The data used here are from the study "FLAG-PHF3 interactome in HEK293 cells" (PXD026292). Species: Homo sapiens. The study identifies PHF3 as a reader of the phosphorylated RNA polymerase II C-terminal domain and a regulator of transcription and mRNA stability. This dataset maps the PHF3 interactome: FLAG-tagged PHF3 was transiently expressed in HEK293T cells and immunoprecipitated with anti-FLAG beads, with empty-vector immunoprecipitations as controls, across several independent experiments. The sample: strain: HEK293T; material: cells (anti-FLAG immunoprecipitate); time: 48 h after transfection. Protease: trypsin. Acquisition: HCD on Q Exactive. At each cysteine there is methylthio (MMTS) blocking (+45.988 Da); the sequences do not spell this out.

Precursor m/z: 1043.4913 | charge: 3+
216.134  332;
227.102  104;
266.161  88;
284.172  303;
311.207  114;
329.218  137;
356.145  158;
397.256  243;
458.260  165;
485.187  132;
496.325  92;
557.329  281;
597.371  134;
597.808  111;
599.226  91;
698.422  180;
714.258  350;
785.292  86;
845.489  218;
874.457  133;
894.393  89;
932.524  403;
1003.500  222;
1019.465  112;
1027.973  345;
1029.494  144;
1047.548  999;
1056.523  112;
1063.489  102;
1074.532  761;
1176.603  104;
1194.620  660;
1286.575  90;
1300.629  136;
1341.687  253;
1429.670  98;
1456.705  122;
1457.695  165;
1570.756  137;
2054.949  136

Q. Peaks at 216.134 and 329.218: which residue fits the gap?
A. Peak-to-peak difference 113.084; matches leucine or isoleucine (L/I), residue mass 113.084.

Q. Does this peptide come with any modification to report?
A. Yes. Mods: deamidation on N19.

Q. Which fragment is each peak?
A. 284.172: y2 +HK, 397.256: y3 +L, 496.325: y4 +V, 597.371: y5 +T, 698.422: y6 +T, 845.489: y7 +F, 932.524: y8 +S, 1047.548: y9 +N[Deamidated], 1194.620: y10 +F, 597.808: y10++, 1341.687: y11 +F, 1456.705: y12 +D, 1570.756: y13 +N, 2054.949: y17, 1027.973: y17++, 1063.489: y18++ +A, 1286.575: y22++, 216.134: b2 +SK, 329.218: b3 +I, 458.260: b4 +E, 557.329: b5 +V, 874.457: b8 +STE, 1003.500: b9 +E, 1074.532: b10 +A, 1300.629: b12 +PE, 1429.670: b13 +E, 894.393: b16++ +END, 266.161: y2-H2O, 1176.603: y10-H2O, 1019.465: y17-NH3++, 311.207: b3-H2O, 1056.523: b10-H2O, 227.102: internal-PE, 356.145: internal-PEE, 485.187: internal-PEEE, 714.258: internal-PEEEND

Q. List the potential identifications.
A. SKIEVSTEEAPEEENDFFN[Deamidated]SFTTVLHK
Match confidence: 0.99

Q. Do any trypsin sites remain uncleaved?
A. The enzyme failed to cut after K2, giving a count of 1.

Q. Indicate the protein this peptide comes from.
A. PHD finger protein 3 (PHF3, Q92576), residues 1382 to 1408.